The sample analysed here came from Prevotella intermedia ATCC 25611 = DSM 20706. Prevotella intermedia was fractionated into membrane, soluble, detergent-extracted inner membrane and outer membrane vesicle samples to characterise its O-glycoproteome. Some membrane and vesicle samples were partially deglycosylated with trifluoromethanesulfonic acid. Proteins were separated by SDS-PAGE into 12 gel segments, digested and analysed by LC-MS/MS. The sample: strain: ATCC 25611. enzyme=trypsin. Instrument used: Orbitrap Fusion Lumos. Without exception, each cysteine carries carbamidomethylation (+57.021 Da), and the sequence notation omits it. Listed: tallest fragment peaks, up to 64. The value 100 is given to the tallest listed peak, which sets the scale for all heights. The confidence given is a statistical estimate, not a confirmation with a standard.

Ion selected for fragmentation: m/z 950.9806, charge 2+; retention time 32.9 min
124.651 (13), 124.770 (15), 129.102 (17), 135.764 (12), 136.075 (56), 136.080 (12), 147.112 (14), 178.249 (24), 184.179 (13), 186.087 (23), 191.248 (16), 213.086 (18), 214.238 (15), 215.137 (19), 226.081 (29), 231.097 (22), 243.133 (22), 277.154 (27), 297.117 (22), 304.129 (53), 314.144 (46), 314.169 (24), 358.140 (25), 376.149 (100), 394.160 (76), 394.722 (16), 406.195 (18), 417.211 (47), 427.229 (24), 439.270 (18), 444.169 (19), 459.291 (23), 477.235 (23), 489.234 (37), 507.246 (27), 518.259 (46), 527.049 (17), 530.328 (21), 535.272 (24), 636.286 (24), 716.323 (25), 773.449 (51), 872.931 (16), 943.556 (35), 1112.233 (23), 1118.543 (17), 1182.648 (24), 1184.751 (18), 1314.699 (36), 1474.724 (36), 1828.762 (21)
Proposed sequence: ANQLCDQQK[Acetyl]GSVANVVK
Certainty: high, 90%
Formula: C78H133N25O28S
Monoisotopic mass: 1899.9473 Da
Share of listed intensity explained: 27%
Order not fixed by the main ion series: A1-N2, D6-Q8, G10-V12, N14-V16
Fragment assignments:
124.651 13 ?
124.770 15 ?
129.102 17 y1-18
135.764 12 ?
136.075 56 ?
136.080 12 ?
147.112 14 y1
178.249 24 ?
184.179 13 ?
186.087 23 b2
191.248 16 ?
213.086 18 ?
214.238 15 ?
215.137 19 ?
226.081 29 ?
231.097 22 ?
243.133 22 ?
277.154 27 ?
297.117 22 b3-17
304.129 53 ?
314.144 46 b3
314.169 24 ?
358.140 25 ?
376.149 100 ?
394.160 76 ?
394.722 16 ?
406.195 18 ?
417.211 47 ?
427.229 24 b4
439.270 18 ?
444.169 19 ?
459.291 23 y4
477.235 23 ?
489.234 37 ?
507.246 27 ?
518.259 46 ?
527.049 17 ?
530.328 21 y5
535.272 24 ?
636.286 24 ?
716.323 25 ?
773.449 51 y8
872.931 16 ?
943.556 35 y9
1112.233 23 ?
1118.543 17 ?
1182.648 24 y11-17
1184.751 18 ?
1314.699 36 y12
1474.724 36 y13
1828.762 21 ?